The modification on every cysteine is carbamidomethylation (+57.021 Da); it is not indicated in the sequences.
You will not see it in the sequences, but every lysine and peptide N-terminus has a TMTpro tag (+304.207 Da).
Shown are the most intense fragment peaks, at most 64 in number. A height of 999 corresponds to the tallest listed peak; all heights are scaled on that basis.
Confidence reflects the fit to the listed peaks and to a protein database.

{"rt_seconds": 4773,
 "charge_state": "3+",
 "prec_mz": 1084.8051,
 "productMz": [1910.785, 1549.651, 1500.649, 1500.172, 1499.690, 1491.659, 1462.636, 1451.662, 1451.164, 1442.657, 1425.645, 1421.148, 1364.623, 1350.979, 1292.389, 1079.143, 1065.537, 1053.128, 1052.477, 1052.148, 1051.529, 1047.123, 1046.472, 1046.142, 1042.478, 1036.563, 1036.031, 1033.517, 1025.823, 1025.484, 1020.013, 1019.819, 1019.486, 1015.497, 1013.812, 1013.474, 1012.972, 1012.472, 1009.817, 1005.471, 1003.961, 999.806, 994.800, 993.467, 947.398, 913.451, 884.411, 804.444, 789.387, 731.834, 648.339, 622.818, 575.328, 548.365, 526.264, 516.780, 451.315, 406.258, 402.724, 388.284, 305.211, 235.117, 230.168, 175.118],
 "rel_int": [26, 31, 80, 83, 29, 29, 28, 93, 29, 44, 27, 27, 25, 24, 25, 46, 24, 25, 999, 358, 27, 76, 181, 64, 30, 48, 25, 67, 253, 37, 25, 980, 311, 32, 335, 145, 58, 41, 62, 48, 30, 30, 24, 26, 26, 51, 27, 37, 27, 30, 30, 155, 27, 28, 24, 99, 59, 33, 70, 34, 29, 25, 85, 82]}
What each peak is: 1052.477 is precursor-H3PO4^3+i; 1052.148 is precursor-H3PO4^3; 622.818 is y11^2; 516.780 is y9^2; 175.118 is y1; 402.724 is y7^2; 1033.517 is b7-H3PO4; 1012.972 is y19-H3PO4^2+i; 1012.472 is y19-H3PO4^2; 804.444 is y7; 406.258 is b1; 731.834 is b11-H3PO4^2; 648.339 is y6; 305.211 is whole tag; 1910.785 is b15-H3PO4
Likeliest peptide: TEARSS[Phospho]DEENGPPSS[Phospho]PDLDRIAASMR (0.40); TEARS[Phospho]SDEENGPPSS[Phospho]PDLDRIAASMR (0.35)
The peaks do not settle the modification site.

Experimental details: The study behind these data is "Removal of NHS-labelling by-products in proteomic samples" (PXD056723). Species in the dataset: Homo sapiens and Bos taurus. Sample conditions: strain: Expi293; material: cell line tryptic peptides; treatment: pooled quench conditions; extract: phosphopeptide enriched (Zr IMAC); pooled channels: Tris, hydroxylamine, methylamine quench. Enzyme used for proteolysis: trypsin. For these measurements the instrument was Orbitrap Ascend and fragmentation was done by HCD.